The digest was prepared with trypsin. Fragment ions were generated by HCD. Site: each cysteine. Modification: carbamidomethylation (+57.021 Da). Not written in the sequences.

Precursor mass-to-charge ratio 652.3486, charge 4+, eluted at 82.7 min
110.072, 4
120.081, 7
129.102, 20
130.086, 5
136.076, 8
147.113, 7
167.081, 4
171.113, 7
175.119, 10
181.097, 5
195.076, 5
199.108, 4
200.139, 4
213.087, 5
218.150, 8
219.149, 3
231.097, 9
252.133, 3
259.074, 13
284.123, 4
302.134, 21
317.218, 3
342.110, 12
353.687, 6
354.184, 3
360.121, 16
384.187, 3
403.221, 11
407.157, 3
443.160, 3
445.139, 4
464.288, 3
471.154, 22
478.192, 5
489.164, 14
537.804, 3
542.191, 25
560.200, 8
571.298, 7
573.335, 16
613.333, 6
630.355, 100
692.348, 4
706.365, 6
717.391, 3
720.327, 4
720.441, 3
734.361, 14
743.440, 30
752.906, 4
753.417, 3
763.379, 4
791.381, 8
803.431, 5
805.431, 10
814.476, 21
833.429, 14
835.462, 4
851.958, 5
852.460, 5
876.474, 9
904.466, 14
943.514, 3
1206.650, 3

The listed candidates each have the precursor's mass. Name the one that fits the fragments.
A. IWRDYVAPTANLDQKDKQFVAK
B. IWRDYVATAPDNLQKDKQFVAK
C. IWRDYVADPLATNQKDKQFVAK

The answer is A, IWRDYVAPTANLDQKDKQFVAK. The number of matched b and y ions is 15 for A, 12 for B and 11 for C.

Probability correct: 99%
Fragment assignments: [(147.11, "y1"), (218.15, "y2"), (317.22, "y3"), (464.29, "y4"), (720.44, "y6"), (835.46, "y7"), (1206.65, "y10"), (717.39, "y12^2"), (752.91, "y13^2"), (803.43, "y14^2"), (851.96, "y15^2"), (571.30, "b4"), (734.36, "b5"), (833.43, "b6"), (904.47, "b7"), (129.10, "y1-H2O"), (130.09, "y1-NH3"), (200.14, "y2-H2O"), (537.80, "y9-NH3^2"), (706.37, "a5"), (805.43, "a6"), (876.47, "a7"), (384.19, "internal-PTAN"), (120.08, "F immonium"), (136.08, "Y immonium"), (852.46, "y15^2 13C")]